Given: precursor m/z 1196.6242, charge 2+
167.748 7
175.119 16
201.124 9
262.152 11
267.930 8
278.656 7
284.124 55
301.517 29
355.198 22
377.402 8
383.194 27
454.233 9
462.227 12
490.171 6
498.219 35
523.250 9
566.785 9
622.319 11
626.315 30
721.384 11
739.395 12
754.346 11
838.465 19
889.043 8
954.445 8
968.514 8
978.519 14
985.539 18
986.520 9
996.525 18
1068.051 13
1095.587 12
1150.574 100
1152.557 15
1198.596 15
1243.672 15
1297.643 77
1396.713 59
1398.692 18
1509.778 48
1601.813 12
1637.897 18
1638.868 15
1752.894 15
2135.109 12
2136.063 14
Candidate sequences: {"ASVPADVDKIVFPVSIYEAESR": "99%"}
Mods: none | Mass error: +0.7 ppm | Cleavages seen: 13 of 21 | Protein match: TerD family protein (OGH68_10700, A0ABY6I829) | Measured neutral mass: 2391.234 Da | Termini: one end was not made by the enzyme | Residues the ladder does not order: A1-V3, A5-V7, P13-V14, S15-I16, Y17-E18, A19-E20
Ions assigned: 1150.574 (y10) | 1297.643 (y11) | 1396.713 (y12) | 284.124 (PAD internal) | 1509.778 (y13) | 498.219 (PADVD internal) | 626.315 (PADVDK internal) | 383.194 (VPAD internal) | 355.198 (b4) | 1637.897 (y14) | 996.525 (b10) | 175.119 (y1) | 1752.894 (y15) | 978.519 (b10-H2O) | 1068.051 (y19++) | 462.227 (y4) | 1095.587 (b11) | 2135.109 (y19) | 622.319 (b7-H2O) | 262.152 (y2) | 754.346 (y6) | 201.124 (SI internal) | 523.250 (b6-H2O) | 954.445 (y8)

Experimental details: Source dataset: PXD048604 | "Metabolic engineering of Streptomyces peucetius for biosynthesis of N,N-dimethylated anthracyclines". The sample was taken from Streptomyces peucetius subsp. caesius. Proteins were digested with trypsin. Precursors were fragmented using HCD; instrument: Q Exactive HF.